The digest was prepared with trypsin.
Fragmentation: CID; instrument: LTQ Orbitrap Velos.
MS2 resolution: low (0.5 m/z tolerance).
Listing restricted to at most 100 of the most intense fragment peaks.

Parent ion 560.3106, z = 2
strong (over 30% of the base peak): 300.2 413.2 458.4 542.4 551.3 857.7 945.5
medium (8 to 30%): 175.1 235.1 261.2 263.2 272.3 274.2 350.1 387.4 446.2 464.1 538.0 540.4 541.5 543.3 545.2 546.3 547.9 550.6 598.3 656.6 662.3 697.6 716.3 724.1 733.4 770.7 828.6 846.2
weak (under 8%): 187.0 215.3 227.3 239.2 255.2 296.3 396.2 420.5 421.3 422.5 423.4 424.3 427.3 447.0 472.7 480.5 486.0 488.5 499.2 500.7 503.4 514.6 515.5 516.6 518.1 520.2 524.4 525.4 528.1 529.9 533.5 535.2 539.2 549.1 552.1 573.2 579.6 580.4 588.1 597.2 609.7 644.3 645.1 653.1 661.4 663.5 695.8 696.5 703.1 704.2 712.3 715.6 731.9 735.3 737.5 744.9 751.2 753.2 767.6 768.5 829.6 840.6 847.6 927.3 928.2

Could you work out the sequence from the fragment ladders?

A precursor at m/z 560.3106 with charge 2+ means a neutral mass of 1118.607 Da.

y series, C-terminal end first, starting from the mass of water plus a proton (19.018):
y1 175.1: +156.1 = R
y2 274.2: +99.1 = V
y3 387.4: +113.2 = L/I
y4 458.4: +71.0 = A
y6 656.6: +198.2 = a gap (could be P + T, or V + V, in either order)
y7 770.7: +114.1 = N
y8 857.7: +87.0 = S
The whole peptide (MH+) lies 261.9 above the last y ion, matching a gap (could be D + F, or D + M(+15.99), or M + M, or V + Y, in either order)

b series read N-terminus first; origin at a proton (1.007):
b2 263.2: +262.2 = a gap (could be D + F, or D + M(+15.99), or M + M, or V + Y, in either order)
b3 350.1: +86.9 = S
b4 464.1: +114.0 = N
b6 662.3: +198.2 = a gap (could be P + T, or V + V, in either order)
b7 733.4: +71.1 = A
b9 945.5: +212.1 = a gap (could be D + P, or L/I + V, in either order)
From the last b ion up to MH+ less water: 156.1 = R

Putting the steps together: [262.2]SN[198.2]ALVR. This is not a full sequence. L = Leu or Ile.

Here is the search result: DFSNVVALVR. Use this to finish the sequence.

262.2: DF, 262.095 by calculation
198.2: VV, 198.137 by calculation
Peptide mass: 1118.608 Da (calculated).

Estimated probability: 99%
Fragment matches: 175.1 [y1], 235.1 [a2], 263.2 [b2], 274.2 [y2], 350.1 [b3], 387.4 [y3], 446.2 [b4-H2O], 458.4 [y4], 464.1 [b4], 540.4 [y5-NH3], 545.2 [b5-H2O], 551.3 [precursor-H2O++], 644.3 [b6-H2O], 656.6 [y6], 662.3 [b6], 663.5 [b6 isotope], 716.3 [b7-NH3], 733.4 [b7], 770.7 [y7], 840.6 [y8-NH3], 857.7 [y8], 945.5 [b9]